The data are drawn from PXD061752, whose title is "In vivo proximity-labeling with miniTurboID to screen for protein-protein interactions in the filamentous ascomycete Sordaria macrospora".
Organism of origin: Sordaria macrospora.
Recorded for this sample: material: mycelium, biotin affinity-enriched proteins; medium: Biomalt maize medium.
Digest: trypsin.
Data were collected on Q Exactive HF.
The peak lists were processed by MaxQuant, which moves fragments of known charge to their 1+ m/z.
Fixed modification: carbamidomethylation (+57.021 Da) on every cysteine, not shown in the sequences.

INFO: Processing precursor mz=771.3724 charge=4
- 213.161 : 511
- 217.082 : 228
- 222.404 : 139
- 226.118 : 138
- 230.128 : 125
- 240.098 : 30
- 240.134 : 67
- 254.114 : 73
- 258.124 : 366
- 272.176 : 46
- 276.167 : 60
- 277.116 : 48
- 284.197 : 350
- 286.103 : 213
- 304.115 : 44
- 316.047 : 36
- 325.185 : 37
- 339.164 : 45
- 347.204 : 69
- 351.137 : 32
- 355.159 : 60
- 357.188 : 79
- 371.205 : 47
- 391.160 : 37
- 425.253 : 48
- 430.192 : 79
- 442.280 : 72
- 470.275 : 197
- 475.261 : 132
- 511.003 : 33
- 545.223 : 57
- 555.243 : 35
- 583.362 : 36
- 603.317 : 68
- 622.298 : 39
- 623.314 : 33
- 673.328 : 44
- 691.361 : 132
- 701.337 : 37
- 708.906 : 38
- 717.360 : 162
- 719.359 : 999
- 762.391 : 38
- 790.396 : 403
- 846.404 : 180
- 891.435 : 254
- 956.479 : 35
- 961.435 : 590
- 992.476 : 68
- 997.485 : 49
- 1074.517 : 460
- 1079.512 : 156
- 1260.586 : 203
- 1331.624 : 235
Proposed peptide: KEGDDKPQVFENIVSESTSTTAPTS[+27.9949]SATK
Conf.: outside chance
Competing matches: KEGDDKPQVFENIVSESTSTTAPTSS[+27.9949]ATK, outside chance; KEGDDKPQVFENIVSESTSTTAPT[+27.9949]SSATK, outside chance; KEGDDKPQVFENIVSESTSTTAPTSSAT[+27.9949]K, outside chance
Localization is not certain.
Observed mass: 3081.460 Da
Annotation, assuming the first: 240.134 is b2-H2O; 286.103 is int SES-H2O; 304.115 is int SES; 325.185 is int PQV; 391.160 is int FEN; 430.192 is b4; 545.223 is b5; 622.298 is y6; 673.328 is b6; 701.337 is y7-H2O; 719.359 is y7; 790.396 is y8; 891.435 is y9; 961.435 is y19-NH3++; 992.476 is y10; 997.485 is b9; 1079.512 is y11